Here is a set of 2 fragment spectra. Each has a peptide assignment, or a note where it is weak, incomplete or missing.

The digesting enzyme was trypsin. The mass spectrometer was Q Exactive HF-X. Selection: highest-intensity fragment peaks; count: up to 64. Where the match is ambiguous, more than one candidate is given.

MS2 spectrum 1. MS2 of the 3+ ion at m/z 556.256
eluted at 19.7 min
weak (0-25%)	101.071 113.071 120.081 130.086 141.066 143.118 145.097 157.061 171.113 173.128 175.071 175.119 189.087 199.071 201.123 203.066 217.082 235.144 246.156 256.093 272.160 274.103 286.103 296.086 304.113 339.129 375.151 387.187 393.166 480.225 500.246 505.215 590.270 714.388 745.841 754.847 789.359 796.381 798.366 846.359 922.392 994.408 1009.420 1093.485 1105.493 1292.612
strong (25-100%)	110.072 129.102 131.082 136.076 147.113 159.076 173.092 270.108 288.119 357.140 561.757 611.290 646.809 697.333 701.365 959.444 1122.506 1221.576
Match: TGLDTGEYFC[+57.0215]GYKR
ID confidence: 0.30
Also possible: TGLDTGYEFC[+57.0215]GYKR (0.20)
The order of two neighbouring residues is in doubt.
Peak identities, assuming the first: 120.081 = Imm-F | 131.082 = a2 | 136.076 = Imm-Y | 141.066 = b2-H2O | 159.076 = b2 | 175.119 = y1 | 256.093 = int. DTG-H2O | 270.108 = int. TGE-H2O | 272.160 = b3 | 274.103 = int. DTG | 288.119 = int. TGE | 387.187 = b4 | 561.757 = y8^2+ | 590.270 = y9^2+ | 745.841 = y12-H2O^2+ | 754.847 = y12^2+ | 1122.506 = y8

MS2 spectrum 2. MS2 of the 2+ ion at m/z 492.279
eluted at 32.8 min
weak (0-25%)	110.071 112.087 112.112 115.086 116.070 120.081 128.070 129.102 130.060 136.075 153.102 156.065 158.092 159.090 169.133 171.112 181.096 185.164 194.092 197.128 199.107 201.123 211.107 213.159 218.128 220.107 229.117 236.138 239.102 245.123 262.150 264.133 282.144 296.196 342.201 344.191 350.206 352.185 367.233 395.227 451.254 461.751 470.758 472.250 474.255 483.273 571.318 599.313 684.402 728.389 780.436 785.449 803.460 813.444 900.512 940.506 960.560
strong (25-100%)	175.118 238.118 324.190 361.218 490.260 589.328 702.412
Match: T[-18.0106]PTLEKQGK
ID confidence: 0.90
Matched intensity: 31%
Peak identities: 129.102 = y1-H2O | 153.102 = a2 | 181.096 = b2 | 264.133 = b3-H2O | 282.144 = b3 | 367.233 = a4 | 395.227 = b4 | 483.273 = prec-H2O^2+ | 571.318 = y5-H2O | 589.328 = y5 | 684.402 = y6-H2O | 702.412 = y6 | 785.449 = y7-H2O | 803.460 = y7 | 900.512 = y8